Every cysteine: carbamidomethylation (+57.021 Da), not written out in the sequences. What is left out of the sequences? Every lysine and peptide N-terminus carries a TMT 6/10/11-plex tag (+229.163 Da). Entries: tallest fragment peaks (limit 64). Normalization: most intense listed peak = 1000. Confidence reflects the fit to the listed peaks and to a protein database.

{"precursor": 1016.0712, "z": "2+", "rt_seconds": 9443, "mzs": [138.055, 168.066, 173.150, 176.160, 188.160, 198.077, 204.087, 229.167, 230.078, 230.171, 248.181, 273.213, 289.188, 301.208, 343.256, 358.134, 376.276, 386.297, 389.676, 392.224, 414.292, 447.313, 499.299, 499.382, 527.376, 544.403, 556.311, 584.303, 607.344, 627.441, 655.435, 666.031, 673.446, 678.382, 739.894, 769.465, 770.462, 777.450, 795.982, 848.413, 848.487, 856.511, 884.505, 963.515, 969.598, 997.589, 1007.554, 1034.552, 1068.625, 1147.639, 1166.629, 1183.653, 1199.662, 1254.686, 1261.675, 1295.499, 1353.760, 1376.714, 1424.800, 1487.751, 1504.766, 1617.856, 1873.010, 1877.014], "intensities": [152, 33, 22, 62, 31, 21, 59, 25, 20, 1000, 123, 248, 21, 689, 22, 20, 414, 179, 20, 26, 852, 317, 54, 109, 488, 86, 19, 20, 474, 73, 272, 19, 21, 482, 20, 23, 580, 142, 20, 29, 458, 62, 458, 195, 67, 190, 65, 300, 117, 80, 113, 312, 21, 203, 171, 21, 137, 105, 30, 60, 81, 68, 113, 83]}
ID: ALLQDNIADAVACAK
Confidence: high, 99%
Mods: only the fixed ones
Monoisotopic mass: 2030.1236 Da
Share of listed intensity explained: 89%
Bond coverage: 14 of 14
Protein match: Lysozyme C (LYZ, P61626)
Location: 101-115
Precursor neutral mass: 2030.128 Da
Cleavage: one end was not made by the enzyme
Stretches of unproven order: none
Assignments:
ion	m/z
y1	376.28
y2	447.31
y3	607.34
y4	678.38
y5	777.45
y6	848.49
y7	963.52
y8	1034.55
y9	1147.64
y10	1261.68
y11	1376.71
y12	1504.77
y13	1617.86
b1	301.21
b2	414.29
b3	527.38
b4	655.44
b5	770.46
b6	884.51
b7	997.59
b8	1068.63
b9	1183.65
b10	1254.69
b11	1353.76
b12	1424.80
y12-NH3	1487.75
b9-NH3	1166.63
a1	273.21
a2	386.30
a3	499.38
a4	627.44
a6	856.51
a7	969.60
precursor-NH3++	1007.55
internal-DN	230.08
internal-QDN	358.13
tag ion	230.17

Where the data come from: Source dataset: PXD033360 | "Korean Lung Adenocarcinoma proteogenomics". The sample under study is from Homo sapiens. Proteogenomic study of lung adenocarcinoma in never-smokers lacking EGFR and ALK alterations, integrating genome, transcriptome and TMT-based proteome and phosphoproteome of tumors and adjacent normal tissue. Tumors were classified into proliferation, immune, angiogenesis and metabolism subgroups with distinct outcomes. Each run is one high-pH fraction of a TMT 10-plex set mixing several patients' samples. Sample details: material: lung tissue; clinical group: never-smoker lung adenocarcinoma without EGFR or ALK alteration; extract: tryptic peptides, high-pH reversed-phase fraction, global proteome; fraction: 3. Protease used: trypsin. Measured on Q Exactive (HCD).